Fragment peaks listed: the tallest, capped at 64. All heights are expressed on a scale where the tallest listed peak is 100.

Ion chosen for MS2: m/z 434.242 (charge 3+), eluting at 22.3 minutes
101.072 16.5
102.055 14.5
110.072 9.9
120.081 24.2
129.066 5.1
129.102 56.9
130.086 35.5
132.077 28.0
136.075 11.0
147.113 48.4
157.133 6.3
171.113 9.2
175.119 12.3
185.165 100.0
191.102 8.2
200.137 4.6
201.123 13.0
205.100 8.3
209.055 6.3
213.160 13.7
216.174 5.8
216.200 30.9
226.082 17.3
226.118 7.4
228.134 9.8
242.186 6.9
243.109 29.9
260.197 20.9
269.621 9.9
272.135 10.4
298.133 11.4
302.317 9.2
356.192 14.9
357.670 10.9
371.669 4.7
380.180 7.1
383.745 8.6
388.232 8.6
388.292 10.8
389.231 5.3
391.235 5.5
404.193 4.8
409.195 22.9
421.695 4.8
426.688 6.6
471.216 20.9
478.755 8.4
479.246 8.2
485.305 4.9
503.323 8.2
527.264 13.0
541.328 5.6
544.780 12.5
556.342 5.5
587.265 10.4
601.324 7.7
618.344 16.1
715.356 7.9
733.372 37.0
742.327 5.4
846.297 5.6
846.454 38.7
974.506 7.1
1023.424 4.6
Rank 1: VINQLDDDKLK [almost certain, 99%]
Mods: none; Measured neutral mass: 1299.704 Da
Identified fragments: 101.072 Imm-Q, 129.102 y1-H2O+, 130.086 y1-NH3+, 147.113 y1+, 185.165 a2+, 200.137 int. IN-CO, 213.160 b2+, 228.134 int. IN, 242.186 y2-H2O+, 243.109 int. NQ, 260.197 y2+, 356.192 int. INQ, 388.292 y3+, 471.216 int. NQLD, 478.755 y8-H2O++, 479.246 y8-NH3++, 485.305 y4-H2O+, 503.323 y4+, 544.780 y9++, 601.324 y10++, 618.344 y5+, 715.356 y6-H2O+, 733.372 y6+, 846.454 y7+, 974.506 y8+

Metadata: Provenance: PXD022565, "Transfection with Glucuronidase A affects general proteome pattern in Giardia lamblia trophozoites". The sample was prepared from Giardia duodenalis assemblage B. Digestion was done with trypsin. Data were collected with HCD fragmentation on Q Exactive HF.